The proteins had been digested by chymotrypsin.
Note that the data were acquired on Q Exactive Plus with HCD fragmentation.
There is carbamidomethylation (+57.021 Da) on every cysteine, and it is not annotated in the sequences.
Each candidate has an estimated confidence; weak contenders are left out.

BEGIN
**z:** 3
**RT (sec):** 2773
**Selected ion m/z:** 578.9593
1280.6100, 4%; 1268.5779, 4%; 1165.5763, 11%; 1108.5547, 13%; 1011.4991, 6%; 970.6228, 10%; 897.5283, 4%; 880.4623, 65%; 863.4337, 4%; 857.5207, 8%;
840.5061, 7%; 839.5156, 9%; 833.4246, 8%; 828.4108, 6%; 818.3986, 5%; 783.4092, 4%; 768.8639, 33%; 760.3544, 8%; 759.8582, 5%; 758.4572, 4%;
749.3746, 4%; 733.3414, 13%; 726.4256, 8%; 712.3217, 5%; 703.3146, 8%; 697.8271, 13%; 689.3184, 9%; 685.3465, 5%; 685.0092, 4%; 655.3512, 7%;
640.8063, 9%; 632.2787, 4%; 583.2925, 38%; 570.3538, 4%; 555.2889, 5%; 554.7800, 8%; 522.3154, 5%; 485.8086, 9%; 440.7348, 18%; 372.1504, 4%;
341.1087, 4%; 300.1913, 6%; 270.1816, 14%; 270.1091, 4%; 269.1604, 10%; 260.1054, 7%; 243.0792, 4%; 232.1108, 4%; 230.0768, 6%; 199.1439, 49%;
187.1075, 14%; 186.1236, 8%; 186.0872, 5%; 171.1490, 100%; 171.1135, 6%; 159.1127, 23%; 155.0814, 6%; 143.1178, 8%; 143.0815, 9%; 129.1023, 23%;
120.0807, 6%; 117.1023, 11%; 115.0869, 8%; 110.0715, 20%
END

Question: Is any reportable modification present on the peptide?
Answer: Nope.

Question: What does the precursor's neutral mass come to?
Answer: 1733.856 Da, where the mass equals 3 times (m/z − 1.00728).

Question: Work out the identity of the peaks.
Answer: 171.1490 [a2]; 880.4623 [y7]; 199.1439 [b2]; 583.2925 [y10^2+]; 768.8639 [y14^2+]; 110.0715 [H immonium]; 440.7348 [y7^2+]; 270.1816 [b3]; 733.3414 [y13^2+]; 697.8271 [y12^2+]; 1108.5547 [y9]; 1165.5763 [y10]; 269.1604 [y2]; 640.8063 [y11^2+]; 689.3184 [y12-NH3^2+]; 143.0815 [int. AA]; 760.3544 [y14-NH3^2+]; 115.0869 [int. AA-CO]; 554.7800 [y9^2+]; 143.1178 [int. VA-CO]; 655.3512 [y5]; 155.0814 [int. GP]; 230.0768 [int. ND]; 171.1135 [int. VA]; 1011.4991 [y8]; 759.8582 [y14-H2O^2+]; 818.3986 [y15^2+]; 186.0872 [int. AN]; 783.4092 [y6]; 372.1504 [int. AAND]; 1280.6100 [y11]; 270.1091 [int. DGP]; 863.4337 [y7-NH3]

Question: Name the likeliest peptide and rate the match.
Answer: VVAANDGPMPQTREHL (prob. 99%)

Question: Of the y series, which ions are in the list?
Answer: y2, y5, y6, y7, y8, y9, y10, y11, y12, y13, y14 and y15.

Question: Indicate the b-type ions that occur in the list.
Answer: b2 and b3.